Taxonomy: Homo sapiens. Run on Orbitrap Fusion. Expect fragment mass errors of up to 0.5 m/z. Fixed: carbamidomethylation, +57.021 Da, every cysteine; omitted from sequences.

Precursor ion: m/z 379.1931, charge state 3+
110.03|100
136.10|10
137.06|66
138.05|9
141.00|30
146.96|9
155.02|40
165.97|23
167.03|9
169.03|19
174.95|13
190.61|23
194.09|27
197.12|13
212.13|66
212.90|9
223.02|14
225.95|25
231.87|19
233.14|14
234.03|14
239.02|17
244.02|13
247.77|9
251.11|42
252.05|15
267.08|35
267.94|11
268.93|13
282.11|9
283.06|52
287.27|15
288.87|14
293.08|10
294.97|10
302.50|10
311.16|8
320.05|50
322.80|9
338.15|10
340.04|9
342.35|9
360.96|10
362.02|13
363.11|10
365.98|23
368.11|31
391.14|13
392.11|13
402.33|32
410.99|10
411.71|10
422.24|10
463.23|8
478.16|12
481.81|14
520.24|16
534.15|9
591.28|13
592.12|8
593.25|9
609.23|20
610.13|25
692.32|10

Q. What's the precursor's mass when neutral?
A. The m/z less the proton mass (1.00728), all multiplied by 3, is 1134.557 Da.

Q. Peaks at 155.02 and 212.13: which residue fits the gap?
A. Delta = 57.11; match: glycine (G) (residue mass 57.02).

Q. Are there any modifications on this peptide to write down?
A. Yes. Present: oxidation on M7 and a heavy SILAC label on K11.

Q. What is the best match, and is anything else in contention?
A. IHEATGM(ox)PAGK(+8) (firm, 99%)

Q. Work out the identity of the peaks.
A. [(155.02, "y_1"), (212.13, "y_2"), (283.06, "y_3"), (251.11, "b_2"), (609.23, "b_6"), (137.06, "y_1-H2O"), (194.09, "y_2-H2O"), (591.28, "b_6-H2O"), (190.61, "b_3^2+ or y_4^2+"), (110.03, "immonium H")]

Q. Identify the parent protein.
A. Splicing factor 3A subunit 1 (SF3A1, Q15459), residues 744 to 754.

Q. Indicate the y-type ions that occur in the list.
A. y1, y2 and y3.

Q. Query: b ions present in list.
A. b2 and b6.

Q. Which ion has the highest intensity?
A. The peak at m/z 110.03 comes from immonium H, that is, the immonium ion of histidine.